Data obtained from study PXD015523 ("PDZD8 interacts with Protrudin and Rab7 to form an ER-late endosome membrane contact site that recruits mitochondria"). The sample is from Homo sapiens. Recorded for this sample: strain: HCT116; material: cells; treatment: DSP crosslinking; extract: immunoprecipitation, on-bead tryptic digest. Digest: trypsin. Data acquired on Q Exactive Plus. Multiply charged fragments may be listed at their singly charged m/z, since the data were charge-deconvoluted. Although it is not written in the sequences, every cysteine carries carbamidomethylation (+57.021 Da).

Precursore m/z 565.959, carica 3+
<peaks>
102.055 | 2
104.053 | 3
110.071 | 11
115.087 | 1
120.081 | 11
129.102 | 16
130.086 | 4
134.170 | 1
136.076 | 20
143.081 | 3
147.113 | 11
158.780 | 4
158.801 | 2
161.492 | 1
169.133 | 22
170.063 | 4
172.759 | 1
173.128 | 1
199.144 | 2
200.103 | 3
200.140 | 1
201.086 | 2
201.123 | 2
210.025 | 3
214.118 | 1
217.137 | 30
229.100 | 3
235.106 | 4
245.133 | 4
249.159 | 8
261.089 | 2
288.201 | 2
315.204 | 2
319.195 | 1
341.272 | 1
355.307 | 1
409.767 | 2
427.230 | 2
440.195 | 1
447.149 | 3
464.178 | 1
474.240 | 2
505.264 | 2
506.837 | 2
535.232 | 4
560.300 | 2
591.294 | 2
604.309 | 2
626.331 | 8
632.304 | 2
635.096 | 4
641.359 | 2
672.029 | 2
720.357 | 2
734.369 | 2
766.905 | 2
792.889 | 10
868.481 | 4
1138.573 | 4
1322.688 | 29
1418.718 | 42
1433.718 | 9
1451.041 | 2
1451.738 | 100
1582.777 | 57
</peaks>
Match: IMEAIELYREETAK, 99%
Modifications: none
Molecular formula: C74H122N18O25S
Order taken from the database: L7-R9, T12-A13
Peak annotations: 102.055 -> imm E, 104.053 -> imm M, 129.102 -> y1-H2O, 130.086 -> y1-NH3, 136.076 -> imm Y, 147.113 -> y1, 200.140 -> y2-H2O, 201.086 -> int EA, 201.123 -> y2-NH3, 217.137 -> a2, 245.133 -> b2, 261.089 -> int ME, 319.195 -> y3, 505.264 -> y8(2+), 560.300 -> b9(2+), 626.331 -> y10(2+), 1138.573 -> y9, 1322.688 -> y11, 1433.718 -> y12-H2O, 1451.738 -> y12, 1582.777 -> y13